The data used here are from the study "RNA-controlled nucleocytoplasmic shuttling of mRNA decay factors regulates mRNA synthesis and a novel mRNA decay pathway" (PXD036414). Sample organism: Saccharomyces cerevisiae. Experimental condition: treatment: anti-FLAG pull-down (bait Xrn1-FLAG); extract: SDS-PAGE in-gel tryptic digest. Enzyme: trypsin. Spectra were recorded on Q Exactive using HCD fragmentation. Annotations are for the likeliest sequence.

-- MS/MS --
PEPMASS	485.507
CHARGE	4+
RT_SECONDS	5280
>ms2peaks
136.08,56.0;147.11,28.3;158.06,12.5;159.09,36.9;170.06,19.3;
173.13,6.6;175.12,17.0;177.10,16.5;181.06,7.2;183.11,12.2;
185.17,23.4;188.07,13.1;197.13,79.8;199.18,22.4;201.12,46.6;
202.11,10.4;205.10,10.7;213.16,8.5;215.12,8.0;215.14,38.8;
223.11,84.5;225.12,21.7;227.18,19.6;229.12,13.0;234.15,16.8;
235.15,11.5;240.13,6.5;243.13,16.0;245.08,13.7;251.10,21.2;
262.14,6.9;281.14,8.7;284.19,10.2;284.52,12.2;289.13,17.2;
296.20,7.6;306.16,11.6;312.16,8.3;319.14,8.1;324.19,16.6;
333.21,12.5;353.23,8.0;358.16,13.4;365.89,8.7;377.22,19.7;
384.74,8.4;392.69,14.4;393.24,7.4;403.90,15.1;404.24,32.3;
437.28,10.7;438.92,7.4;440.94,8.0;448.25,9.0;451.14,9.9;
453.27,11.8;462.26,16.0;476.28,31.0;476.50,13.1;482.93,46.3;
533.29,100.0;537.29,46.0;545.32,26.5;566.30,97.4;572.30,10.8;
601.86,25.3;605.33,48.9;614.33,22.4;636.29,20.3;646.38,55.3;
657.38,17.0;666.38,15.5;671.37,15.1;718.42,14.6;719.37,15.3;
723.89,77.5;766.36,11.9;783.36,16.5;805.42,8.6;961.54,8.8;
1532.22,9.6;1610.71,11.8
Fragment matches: 566.30 [y14^3+], 723.89 [y12^2+], 136.08 [immonium Y], 605.33 [y5], 482.93 [y12^3+], 537.29 [y13^3+], 215.14 [a2], 476.28 [y4], 545.32 [y9^2+], 601.86 [y10^2+], 225.12 [b2-H2O], 377.22 [y3], 175.12 [y1], 657.38 [y11-H2O^2+], 243.13 [b2], 666.38 [y11^2+], 718.42 [y6], 358.16 [int(DEL)], 961.54 [y8], 805.42 [y13^2+], 312.16 [b3-H2O]
Ranking: {"ELSYDELKDKLEVTTR": "almost certain, 99%"}
Share of listed intensity explained: 37%
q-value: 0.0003
Protein: Uncharacterized protein YKL023W (YKL023W, P36103)
Location: 153-168
Neutral mass: 1937.999 Da
Order taken from the database: E1-L2, D9-K10